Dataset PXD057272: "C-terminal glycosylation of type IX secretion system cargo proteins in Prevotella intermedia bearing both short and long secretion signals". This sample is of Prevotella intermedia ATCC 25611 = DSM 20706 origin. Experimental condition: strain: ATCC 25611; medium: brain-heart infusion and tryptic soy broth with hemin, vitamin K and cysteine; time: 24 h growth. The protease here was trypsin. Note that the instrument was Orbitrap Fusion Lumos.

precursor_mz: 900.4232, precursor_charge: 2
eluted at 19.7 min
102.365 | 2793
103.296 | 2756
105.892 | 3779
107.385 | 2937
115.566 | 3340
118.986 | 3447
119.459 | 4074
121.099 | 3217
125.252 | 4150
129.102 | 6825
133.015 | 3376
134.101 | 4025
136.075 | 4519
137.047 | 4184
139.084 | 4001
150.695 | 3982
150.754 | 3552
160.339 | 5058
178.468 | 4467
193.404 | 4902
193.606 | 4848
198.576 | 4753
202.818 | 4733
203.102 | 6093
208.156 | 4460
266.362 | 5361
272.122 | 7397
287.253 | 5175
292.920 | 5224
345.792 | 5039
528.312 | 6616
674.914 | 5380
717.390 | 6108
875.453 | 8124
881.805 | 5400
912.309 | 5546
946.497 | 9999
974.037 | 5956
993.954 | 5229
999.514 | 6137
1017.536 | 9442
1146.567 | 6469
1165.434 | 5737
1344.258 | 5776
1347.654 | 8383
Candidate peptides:
- TTSYSNEAAGTKVDNNK	high
Modifications: none
Theoretical neutral mass: 1798.8333 Da
Intensity explained: 34%
Bond coverage: 7 of 16
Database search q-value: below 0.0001
Peak annotations:
m/z 717.390: y6
m/z 875.453: y8
m/z 946.497: y9
m/z 1017.536: y10
m/z 1146.567: y11
m/z 1347.654: y13
m/z 203.102: b2
m/z 129.102: y1-H2O
m/z 999.514: y10-H2O
m/z 272.122: b3-H2O
m/z 136.075: imm Y